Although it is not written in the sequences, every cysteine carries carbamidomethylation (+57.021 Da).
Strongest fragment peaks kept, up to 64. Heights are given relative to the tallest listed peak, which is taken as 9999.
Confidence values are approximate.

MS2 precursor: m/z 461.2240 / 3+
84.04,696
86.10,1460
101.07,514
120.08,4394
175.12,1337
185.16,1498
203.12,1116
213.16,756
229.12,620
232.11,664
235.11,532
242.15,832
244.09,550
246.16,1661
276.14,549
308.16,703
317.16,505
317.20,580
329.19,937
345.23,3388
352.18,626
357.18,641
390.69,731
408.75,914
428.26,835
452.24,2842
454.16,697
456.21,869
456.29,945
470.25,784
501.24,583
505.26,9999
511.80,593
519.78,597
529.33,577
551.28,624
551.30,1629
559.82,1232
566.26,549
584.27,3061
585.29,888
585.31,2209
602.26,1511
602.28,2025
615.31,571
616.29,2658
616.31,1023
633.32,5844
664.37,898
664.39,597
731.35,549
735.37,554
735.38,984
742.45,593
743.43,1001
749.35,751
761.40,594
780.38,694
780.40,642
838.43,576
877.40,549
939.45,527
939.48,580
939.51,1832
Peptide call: LQDSGTFQCVAR
Confidence: 99%
Alternative assignments: none close
Formula: C57H92N18O20S; Share of listed intensity explained: 52%; Bonds covered: 7 of 11; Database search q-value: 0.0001; Organism: Homo sapiens; Order not fixed by the main ion series: L1-Q2, D3-T6
Assigned peaks:
| m/z | ion |
|---|---|
| 175.12 | y1 |
| 246.16 | y2 |
| 345.23 | y3 |
| 505.26 | y4 |
| 633.32 | y5 |
| 317.16 | y5++ |
| 780.38 | y6 |
| 390.69 | y6++ |
| 242.15 | b2 |
| 602.28 | b6 |
| 749.35 | b7 |
| 877.40 | b8 |
| 229.12 | y2-NH3 |
| 616.29 | y5-NH3 |
| 584.27 | b6-H2O |
| 731.35 | b7-H2O |
| 84.04 | Imm-Q-NH3 |
| 86.10 | Imm-L/I |
| 101.07 | Imm-Q |
| 120.08 | Imm-F |

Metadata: Material from Homo sapiens was analysed. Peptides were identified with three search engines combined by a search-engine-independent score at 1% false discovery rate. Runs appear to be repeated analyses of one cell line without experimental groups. The sample: strain: TIG-120; material: dermal fibroblast cells. Proteolysis: trypsin. Data acquired on TripleTOF 5600.